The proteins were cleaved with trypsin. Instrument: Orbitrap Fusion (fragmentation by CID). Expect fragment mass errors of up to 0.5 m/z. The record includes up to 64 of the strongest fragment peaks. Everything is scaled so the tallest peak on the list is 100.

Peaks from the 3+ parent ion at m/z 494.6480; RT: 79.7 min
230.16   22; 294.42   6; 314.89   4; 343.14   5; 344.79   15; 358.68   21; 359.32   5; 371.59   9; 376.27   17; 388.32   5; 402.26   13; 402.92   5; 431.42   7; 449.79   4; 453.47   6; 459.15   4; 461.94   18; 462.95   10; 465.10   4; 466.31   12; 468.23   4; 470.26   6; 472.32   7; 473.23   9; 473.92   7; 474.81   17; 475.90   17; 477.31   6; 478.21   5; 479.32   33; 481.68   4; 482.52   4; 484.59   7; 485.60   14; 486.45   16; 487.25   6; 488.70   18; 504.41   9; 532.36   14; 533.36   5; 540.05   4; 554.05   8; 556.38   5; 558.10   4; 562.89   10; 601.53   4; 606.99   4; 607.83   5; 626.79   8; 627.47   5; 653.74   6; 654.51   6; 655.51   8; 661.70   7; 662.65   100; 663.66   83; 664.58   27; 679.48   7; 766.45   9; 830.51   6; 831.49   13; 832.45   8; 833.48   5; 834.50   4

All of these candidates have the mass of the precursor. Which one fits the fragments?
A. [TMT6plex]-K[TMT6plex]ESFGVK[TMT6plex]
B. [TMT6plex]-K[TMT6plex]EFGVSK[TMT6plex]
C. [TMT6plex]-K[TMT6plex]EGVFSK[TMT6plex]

Result: A, [TMT6plex]-K[TMT6plex]ESFGVK[TMT6plex]. The number of matched b and y ions is 10 for A, 6 for B and 6 for C.

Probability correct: 0.99
Ion assignments: {"b2++": 358.68, "y1": 376.27, "b3++": 402.26, "b4++": 475.90, "precursor-H2O+++": 488.70, "b5++": 504.41, "y3": 532.36, "y3 iso1": 533.36, "y4": 679.48, "y5": 766.45}